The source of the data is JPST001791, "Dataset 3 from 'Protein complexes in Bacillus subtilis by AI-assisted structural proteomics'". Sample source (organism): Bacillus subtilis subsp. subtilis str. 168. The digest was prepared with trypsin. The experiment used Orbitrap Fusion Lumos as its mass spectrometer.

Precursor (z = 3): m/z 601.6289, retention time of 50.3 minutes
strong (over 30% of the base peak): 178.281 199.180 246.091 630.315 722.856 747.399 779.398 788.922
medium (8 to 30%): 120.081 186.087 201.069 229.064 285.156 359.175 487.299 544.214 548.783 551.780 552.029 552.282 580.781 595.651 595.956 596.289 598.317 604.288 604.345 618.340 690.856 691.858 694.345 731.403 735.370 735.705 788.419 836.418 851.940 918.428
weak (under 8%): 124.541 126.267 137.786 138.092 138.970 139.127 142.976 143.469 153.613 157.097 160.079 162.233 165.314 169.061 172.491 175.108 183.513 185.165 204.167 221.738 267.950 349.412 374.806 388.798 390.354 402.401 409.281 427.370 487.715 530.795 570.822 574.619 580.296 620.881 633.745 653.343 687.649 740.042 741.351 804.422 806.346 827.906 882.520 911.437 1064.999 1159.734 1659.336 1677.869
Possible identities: {"MNIGQVLELHM(+15.99)GM(+15.99)AAR": 0.90}
PTMs: oxidation on M11 and oxidation on M13
Chemical formula: C74H127N23O23S3
Share of listed intensity explained: 45%
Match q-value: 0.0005
From protein: DNA-directed RNA polymerase subunit beta (rpoB, P37870)
Residues: 966-981
Order not shown by the fragments: L7-E8, L9-R16
What each peak is:
- y(8), 918.428
- y(10)^2+, 580.781
- y(11)^2+, 630.315
- y(12)^2+, 694.345
- y(13)^2+, 722.856
- y(14)^2+, 779.398
- y(15)^2+, 836.418
- b(2), 246.091
- b(3), 359.175
- y(6)-CH4SO, 604.288
- y(7)-CH4SO, 741.351
- y(10)-CH4SO^2+, 548.783
- y(11)-CH4SO^2+, 598.317
- y(13)-CH4SO^2+, 690.856
- y(14)-CH4SO^2+, 747.399
- y(15)-CH4SO^2+, 804.422
- y(15)-NH3^2+, 827.906
- b(2)-NH3, 229.064
- p-CH4SO^3+, 580.296
- p-NH3^3+, 595.956
- internal-NIG, 285.156
- p-NH3^3+ isotope, 596.289